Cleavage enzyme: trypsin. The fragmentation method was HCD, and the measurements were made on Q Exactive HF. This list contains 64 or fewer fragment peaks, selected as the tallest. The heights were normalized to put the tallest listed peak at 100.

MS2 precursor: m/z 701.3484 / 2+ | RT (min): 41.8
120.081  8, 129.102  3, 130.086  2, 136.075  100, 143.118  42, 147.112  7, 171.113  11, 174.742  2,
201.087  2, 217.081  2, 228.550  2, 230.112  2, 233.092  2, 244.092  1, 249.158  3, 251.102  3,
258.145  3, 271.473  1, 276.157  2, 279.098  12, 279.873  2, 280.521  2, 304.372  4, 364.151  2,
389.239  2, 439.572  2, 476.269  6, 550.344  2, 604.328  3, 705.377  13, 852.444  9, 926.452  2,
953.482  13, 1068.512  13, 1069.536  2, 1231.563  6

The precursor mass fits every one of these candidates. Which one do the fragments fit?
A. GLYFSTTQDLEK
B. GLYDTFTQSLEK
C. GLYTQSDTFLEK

Select B (GLYDTFTQSLEK). Matching the b and y ions to the spectrum gives 6 for A, 11 for B and 6 for C.

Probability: 99%
Explained peaks:
immonium F: 120.081
y1-H2O: 129.102
y1-NH3: 130.086
immonium Y: 136.075
a2: 143.118
y1: 147.112
b2: 171.113
internal DT: 217.081
internal TQ: 230.112
internal YD-CO: 251.102
y2-H2O: 258.145
y2: 276.157
internal YD: 279.098
internal DTF: 364.151
y3: 389.239
y4: 476.269
y5: 604.328
y6: 705.377
y7: 852.444
y8: 953.482
y9: 1068.512
y10: 1231.563